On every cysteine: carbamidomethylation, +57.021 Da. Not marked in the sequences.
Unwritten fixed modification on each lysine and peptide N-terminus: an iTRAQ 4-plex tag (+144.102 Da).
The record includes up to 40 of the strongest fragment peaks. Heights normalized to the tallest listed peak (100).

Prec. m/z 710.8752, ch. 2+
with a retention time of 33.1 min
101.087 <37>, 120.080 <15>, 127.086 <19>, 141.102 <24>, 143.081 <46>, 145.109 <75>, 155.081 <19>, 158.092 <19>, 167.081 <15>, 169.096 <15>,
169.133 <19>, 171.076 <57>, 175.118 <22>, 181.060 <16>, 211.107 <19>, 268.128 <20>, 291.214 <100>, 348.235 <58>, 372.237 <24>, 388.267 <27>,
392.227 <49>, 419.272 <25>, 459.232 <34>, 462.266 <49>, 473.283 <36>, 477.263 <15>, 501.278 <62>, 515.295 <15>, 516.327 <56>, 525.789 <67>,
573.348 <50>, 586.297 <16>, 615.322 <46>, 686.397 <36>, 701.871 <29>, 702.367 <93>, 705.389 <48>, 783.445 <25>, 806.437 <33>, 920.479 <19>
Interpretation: INENTGSVSVTR - 99%
PTMs: only the fixed ones
Precursor error: -5.7 ppm
Share of listed intensity explained: 38%
Protein match: Cadherin-13 (CDH13, P55290)
Location: 190-201
Species: Homo sapiens
Measured neutral mass: 1419.736 Da
Assigned peaks:
145.109,whole tag
158.092,y1-NH3+
175.118,y1+
372.237,b2+
462.266,y4+
473.283,a3+
501.278,b3+
615.322,b4+
701.871,p-H2O++
702.367,p-NH3++
705.389,y7+
806.437,y8+
920.479,y9+

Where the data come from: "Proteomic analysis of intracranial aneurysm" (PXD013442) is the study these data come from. The sample comes from Homo sapiens. The enzyme used for digestion was trypsin. Fragmentation: HCD; instrument: LTQ Orbitrap.